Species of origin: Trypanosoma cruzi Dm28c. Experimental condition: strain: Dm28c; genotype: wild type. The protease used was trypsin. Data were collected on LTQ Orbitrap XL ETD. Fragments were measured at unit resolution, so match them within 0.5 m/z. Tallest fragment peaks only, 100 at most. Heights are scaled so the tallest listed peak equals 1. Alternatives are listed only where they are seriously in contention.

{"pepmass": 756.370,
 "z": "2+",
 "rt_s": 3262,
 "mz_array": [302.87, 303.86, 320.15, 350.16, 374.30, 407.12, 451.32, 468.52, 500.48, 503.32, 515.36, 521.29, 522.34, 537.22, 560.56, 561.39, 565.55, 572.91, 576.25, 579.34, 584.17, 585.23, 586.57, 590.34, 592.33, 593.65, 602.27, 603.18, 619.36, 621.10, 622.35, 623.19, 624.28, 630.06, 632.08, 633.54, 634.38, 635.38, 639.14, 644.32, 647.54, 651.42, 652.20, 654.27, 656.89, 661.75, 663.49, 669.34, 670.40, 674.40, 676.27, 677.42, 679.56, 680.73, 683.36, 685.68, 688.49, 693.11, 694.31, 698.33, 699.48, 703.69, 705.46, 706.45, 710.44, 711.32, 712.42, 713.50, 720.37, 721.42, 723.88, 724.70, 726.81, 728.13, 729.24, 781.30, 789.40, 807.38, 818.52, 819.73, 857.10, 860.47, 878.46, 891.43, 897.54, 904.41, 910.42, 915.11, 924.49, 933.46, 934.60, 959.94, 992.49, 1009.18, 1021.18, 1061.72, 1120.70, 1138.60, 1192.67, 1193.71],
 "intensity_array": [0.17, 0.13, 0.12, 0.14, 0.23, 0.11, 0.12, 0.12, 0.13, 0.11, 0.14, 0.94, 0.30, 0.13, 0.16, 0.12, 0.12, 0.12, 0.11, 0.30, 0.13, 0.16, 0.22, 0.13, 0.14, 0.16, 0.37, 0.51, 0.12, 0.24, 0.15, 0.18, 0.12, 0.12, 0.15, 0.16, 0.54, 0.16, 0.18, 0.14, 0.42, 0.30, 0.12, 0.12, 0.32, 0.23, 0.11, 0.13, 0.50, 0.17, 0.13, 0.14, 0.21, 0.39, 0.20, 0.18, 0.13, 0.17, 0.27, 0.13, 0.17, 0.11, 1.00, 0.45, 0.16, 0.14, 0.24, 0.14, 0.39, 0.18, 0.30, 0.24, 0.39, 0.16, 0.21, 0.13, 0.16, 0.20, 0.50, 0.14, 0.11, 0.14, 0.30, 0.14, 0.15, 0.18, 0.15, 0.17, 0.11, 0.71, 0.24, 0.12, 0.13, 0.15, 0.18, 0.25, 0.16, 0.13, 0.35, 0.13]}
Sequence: TAM[Oxidation]MQDIAIFAGAR (confidence 0.95)
Elemental formula: C64H106N18O20S2 | Explained intensity: 38% | Bond coverage: 9 of 13 | Observed mass: 1510.725 Da
Fragment annotation: 374.30: y4, 521.29: y5, 634.38: y6, 705.46: y7, 818.52: y8, 933.46: y9, 1061.72: y10, 1192.67: y11, 670.40: y12^2, 320.15: b3, 451.32: b4, 579.34: b5, 694.31: b6, 807.38: b7, 878.46: b8, 1138.60: b10, 503.32: y5-H2O, 676.27: b6-H2O, 789.40: b7-H2O, 522.34: y5 isotope, 635.38: y6 isotope, 706.45: y7 isotope, 934.60: y9 isotope, 1193.71: y11 isotope